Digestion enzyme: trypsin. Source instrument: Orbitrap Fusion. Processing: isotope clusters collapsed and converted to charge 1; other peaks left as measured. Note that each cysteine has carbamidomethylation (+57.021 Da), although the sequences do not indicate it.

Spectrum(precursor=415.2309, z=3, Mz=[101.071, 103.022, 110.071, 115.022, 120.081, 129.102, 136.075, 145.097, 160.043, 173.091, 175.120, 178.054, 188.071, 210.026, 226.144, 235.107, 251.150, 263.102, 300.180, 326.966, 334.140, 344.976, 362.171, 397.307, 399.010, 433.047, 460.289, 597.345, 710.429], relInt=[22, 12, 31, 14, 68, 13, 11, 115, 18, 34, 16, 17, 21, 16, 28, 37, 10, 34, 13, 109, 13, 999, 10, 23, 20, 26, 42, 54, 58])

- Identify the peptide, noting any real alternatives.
  1) TADFVLHLTAR [99%]

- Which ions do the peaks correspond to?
  175.120 → y1
460.289 → y4
597.345 → y5
710.429 → y6
173.091 → b2
145.097 → a2
334.140 → int ADF
362.171 → int DFV
110.071 → H immonium
120.081 → F immonium

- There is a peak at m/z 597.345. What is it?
  The m/z 597.345 peak is y5, meaning the last 5 residues (HLTAR), charge 1+.

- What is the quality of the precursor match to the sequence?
  The mass error is -1.0 ppm, as the calculated m/z is 415.2313.